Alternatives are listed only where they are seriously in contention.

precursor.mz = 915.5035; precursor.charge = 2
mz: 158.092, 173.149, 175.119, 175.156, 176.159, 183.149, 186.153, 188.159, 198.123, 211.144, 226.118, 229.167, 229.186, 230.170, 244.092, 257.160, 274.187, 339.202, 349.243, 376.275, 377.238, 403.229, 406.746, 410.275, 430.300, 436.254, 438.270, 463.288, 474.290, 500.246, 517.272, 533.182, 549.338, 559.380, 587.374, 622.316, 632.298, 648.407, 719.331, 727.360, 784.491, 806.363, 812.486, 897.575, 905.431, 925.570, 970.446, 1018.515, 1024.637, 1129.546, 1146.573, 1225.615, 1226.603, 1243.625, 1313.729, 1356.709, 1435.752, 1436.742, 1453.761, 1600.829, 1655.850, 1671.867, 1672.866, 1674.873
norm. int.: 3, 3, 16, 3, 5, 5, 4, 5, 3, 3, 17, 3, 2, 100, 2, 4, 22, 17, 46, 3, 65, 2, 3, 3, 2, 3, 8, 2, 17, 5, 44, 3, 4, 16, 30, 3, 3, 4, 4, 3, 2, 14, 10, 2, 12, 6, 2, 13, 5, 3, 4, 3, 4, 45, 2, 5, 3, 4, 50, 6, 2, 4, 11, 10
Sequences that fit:
#1 (tmt)-FPLPQLVSSDNEVR 99%
Modifications: a TMT 6/10/11-plex tag on the N-terminus
Elemental formula: C79[13C]4H133N20[15N]O25
Matched intensity: 89%
Cleavages seen: 13 of 13
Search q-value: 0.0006
Residues whose order the peaks leave open: none
Assignments: 158.092 is y1-NH3, 175.119 is y1, 183.149 is internal PL-CO, 198.123 is internal PQ-CO, 211.144 is internal PL, 226.118 is internal PQ, 230.170 is whole tag, 244.092 is internal NE, 257.160 is y2-NH3, 274.187 is y2, 339.202 is internal LPQ, 349.243 is a1, 377.238 is b1, 403.229 is y3, 436.254 is internal PLPQ, 438.270 is internal PQLV, 474.290 is b2, 500.246 is y4-NH3, 517.272 is y4, 549.338 is internal PLPQL, 559.380 is a3, 587.374 is b3, 622.316 is y11^2, 632.298 is y5, 648.407 is internal PLPQLV, 719.331 is y6, 784.491 is a5, 806.363 is y7, 812.486 is b5, 897.575 is a6, 905.431 is y8, 925.570 is b6, 1018.515 is y9, 1024.637 is b7, 1129.546 is y10-NH3, 1146.573 is y10, 1225.615 is y11-H2O, 1226.603 is y11-NH3, 1243.625 is y11, 1313.729 is b10, 1356.709 is y12, 1435.752 is y13-H2O, 1436.742 is y13-NH3, 1453.761 is y13

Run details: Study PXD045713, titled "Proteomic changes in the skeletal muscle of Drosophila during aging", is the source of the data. This one is from Drosophila melanogaster. Conditions of this sample: run type: fraction series; strain: w1118; material: thorax (skeletal muscle), male; mixed conditions: age 1 week and 8 weeks; fraction: 7. The protease here was trypsin. Setup: Orbitrap Fusion, HCD.